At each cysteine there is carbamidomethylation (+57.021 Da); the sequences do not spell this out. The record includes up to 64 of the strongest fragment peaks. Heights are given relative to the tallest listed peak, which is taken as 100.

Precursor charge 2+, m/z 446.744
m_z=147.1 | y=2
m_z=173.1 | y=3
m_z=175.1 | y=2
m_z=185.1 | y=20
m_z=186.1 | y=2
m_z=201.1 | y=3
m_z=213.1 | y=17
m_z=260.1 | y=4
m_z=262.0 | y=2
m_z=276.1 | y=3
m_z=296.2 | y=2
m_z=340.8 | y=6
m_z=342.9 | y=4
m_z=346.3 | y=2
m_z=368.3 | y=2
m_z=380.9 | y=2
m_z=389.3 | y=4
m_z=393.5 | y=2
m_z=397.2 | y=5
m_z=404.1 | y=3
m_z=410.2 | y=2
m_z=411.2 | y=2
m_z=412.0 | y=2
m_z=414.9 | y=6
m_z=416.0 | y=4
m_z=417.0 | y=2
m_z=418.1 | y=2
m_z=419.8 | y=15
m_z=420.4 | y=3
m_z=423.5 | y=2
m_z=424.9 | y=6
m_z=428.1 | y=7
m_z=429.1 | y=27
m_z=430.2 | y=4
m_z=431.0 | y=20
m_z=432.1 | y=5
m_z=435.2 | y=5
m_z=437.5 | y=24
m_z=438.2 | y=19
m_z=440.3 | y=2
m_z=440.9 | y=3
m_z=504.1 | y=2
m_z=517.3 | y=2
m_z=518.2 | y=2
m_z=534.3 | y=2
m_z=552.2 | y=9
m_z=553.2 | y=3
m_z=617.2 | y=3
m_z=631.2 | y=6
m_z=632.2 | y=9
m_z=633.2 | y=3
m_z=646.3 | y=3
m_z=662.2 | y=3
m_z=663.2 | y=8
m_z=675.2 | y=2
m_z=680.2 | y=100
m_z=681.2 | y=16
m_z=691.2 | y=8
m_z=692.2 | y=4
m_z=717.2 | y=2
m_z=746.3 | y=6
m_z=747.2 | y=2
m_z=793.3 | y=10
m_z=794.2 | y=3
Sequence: VLQM[+31.9898]LEK
Confidence in the match: 90%
Could also be: nothing close
Monoisotopic mass: 891.4736 Da | Organism: Escherichia coli | Observed mass: 891.473 Da
Ion assignments:
- 147.1: y_1
- 185.1: a_2
- 213.1: b_2
- 276.1: y_2
- 437.5: prec-18(2+)
- 504.1: b_4
- 552.2: y_4
- 553.2: y_4 13C
- 617.2: b_5
- 662.2: y_5-18
- 663.2: y_5-17
- 680.2: y_5
- 681.2: y_5 13C
- 746.3: b_6
- 747.2: b_6 13C
- 793.3: y_6
- 794.2: y_6 13C

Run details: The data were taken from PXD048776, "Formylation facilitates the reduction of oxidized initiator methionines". Sample organism: Escherichia coli. The study asks how formylation or acetylation of initiator methionines affects their oxidation and their enzymatic reduction by methionine sulfoxide reductases. These two runs appear to be in vitro assays of a formylated MobB N-terminal substrate reduced by MsrA or by MsrB. Protein cleavage by trypsin. Fragmentation type: CID. Fragment tolerance: 0.5 m/z.